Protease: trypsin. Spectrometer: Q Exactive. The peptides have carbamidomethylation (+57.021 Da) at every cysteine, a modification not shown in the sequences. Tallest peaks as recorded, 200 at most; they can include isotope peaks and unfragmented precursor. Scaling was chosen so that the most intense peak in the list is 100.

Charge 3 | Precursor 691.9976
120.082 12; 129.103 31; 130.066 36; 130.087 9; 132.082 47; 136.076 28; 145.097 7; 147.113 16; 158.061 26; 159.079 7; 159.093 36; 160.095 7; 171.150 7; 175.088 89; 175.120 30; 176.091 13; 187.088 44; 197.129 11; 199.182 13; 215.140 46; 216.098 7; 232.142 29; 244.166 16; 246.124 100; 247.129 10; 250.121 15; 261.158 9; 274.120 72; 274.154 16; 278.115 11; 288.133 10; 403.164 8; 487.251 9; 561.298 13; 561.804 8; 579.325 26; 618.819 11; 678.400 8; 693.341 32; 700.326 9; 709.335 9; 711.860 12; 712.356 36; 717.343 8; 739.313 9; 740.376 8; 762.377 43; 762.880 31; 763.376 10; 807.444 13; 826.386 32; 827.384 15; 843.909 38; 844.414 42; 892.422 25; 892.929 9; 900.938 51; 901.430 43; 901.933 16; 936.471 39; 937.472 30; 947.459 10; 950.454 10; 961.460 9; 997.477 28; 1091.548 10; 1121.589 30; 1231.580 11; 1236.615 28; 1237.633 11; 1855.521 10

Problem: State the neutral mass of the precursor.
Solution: Taking the proton mass 1.00728 off the m/z and then multiplying by 3 gives 2072.971 Da.

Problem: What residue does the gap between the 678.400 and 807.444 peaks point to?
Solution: The two peaks differ by 129.044; this matches glutamate (E), residue mass 129.043.

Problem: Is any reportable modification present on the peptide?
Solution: Nope.

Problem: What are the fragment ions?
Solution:
175.120  y(1)+
579.325  y(4)+
678.400  y(5)+
807.444  y(6)+
936.471  y(7)+
1121.589  y(9)+
561.298  y(9)++
1236.615  y(10)+
618.819  y(10)++
711.860  y(11)++
762.377  y(12)++
843.909  y(13)++
900.938  y(14)++
274.120  b(2)+
892.422  y(14)-NH3++
739.313  b(12)-H2O++
246.124  a(2)+
250.121  int. NY-CO
278.115  int. NY
288.133  int. TW
403.164  int. TWD
120.082  immonium F
136.076  immonium Y
159.093  immonium W
160.095  immonium W M+1
247.129  a(2)+ M+1
561.804  y(9)++ M+1
762.880  y(12)++ M+1
763.376  y(12)++ M+2
844.414  y(13)++ M+1
892.929  y(14)-NH3++ M+1
937.472  y(7)+ M+1

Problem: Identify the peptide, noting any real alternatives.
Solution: SWNYTWDGKEEVFKER
Probability correct: 0.99
Not ruled out: none

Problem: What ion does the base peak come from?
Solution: The annotation at m/z 246.124 is a(2)+, which stands for the first 2 residues (SW), charge 1+, minus CO.

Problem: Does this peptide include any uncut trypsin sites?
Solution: 2 left uncut: after K9 and K14.

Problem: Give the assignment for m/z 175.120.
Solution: m/z 175.120 represents y(1)+, namely the last residue (R), charge 1+.